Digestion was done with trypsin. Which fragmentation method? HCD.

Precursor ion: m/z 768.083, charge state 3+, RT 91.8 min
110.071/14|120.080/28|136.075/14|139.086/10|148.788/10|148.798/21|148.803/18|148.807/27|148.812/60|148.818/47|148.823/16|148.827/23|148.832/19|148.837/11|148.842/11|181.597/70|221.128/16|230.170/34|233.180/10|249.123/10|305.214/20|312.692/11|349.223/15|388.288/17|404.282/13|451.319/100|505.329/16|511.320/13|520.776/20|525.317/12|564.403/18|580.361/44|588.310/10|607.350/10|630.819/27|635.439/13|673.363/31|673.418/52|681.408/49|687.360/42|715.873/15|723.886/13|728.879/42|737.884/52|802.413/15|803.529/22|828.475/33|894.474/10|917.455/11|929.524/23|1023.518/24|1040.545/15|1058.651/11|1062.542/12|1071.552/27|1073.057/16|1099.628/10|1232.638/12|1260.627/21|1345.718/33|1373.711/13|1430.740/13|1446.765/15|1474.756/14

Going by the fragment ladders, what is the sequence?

Charge 3+ and m/z 768.083 put the neutral mass of the precursor at 2301.227 Da.

y-ion ladder, read starting at the C-terminus, from H2O plus a proton (19.018):
y1 451.319: +432.301 = K(+304.21)
y2 580.361: +129.042 = E
y3 681.408: +101.047 = T
y4 828.475: +147.067 = F
y5 929.524: +101.049 = T
y7 1099.628: +170.104 = possibly A + V, or G + L/I (order not shown)
From the final y ion to the whole peptide (MH+): 1202.61 = a stretch of undetermined residues

Beginning at a proton (1.007), read the b ions from the N-terminus:
b(n) 1040.545: +1039.538 = a stretch of undetermined residues
b(n) 1260.627: +220.082 = possibly G + Y (order not shown)
b(n) 1373.711: +113.084 = L/I
b(n) 1474.756: +101.045 = T

Given the precursor mass, the b ion at 1040.545 and the y ion at 1099.628 break bonds that are 163.07 apart: Y
Given the precursor mass, the b ion at 1260.627 and the y ion at 1099.628 break bonds that are 57.01 apart: G

That gives <gap 1039.538>YGLTFTEK[+304.2071]; these steps do not settle the rest. L = Leu or Ile.

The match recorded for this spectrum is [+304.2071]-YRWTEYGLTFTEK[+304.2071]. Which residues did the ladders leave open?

1039.538 = [+304.2071]-YRWTE (calculated 1039.541)
Whole peptide: calculated 2301.229 Da, measured 2301.227.

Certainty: 99%
Labelled peaks: Imm-F = 120.080 | Imm-Y = 136.075 | TF-CO internal = 221.128 | TF internal = 249.123 | intact tag = 305.214 | b(2)++ = 312.692 | y(1)+ = 451.319 | b(5)++ = 520.776 | y(2)+ = 580.361 | b(2)-NH3+ = 607.350 | b(7)++ = 630.819 | y(3)+ = 681.408 | b(8)++ = 687.360 | b(9)-H2O++ = 728.879 | b(9)++ = 737.884 | b(10)-H2O++ = 802.413 | y(4)+ = 828.475 | b(4)-NH3+ = 894.474 | b(12)-H2O++ = 917.455 | y(5)+ = 929.524 | b(5)-NH3+ = 1023.518 | b(5)+ = 1040.545 | y(7)+ = 1099.628 | a(7)+ = 1232.638 | b(7)+ = 1260.627 | a(8)+ = 1345.718 | b(8)+ = 1373.711 | a(9)+ = 1446.765 | b(9)+ = 1474.756